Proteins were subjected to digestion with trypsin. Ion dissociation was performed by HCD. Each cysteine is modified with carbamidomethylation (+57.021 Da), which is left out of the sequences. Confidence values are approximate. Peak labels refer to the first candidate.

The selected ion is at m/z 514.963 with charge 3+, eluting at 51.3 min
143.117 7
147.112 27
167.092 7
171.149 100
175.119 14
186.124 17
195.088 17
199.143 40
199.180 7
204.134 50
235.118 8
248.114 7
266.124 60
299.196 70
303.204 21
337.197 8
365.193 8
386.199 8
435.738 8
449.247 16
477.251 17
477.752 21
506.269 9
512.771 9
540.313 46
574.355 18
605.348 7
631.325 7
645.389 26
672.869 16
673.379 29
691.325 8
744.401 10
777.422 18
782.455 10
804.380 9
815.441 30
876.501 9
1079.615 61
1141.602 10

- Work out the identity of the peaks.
  147.112 is y1; 167.092 is int GH-CO; 171.149 is a2; 186.124 is y2-H2O; 195.088 is int GH; 199.143 is b2; 204.134 is y2; 235.118 is int HP; 266.124 is int AGH; 303.204 is y3; 365.193 is int VAGH; 506.269 is int PSIHA; 540.313 is y11++; 574.355 is y6; 645.389 is y7; 672.869 is y14++; 782.455 is y8; 1079.615 is y11

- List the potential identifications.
  * VVAGHPSIHAVTAVGK - 99%

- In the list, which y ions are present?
  y1, y2, y3, y6, y7, y8, y11 and y14.

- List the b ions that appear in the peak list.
  b2.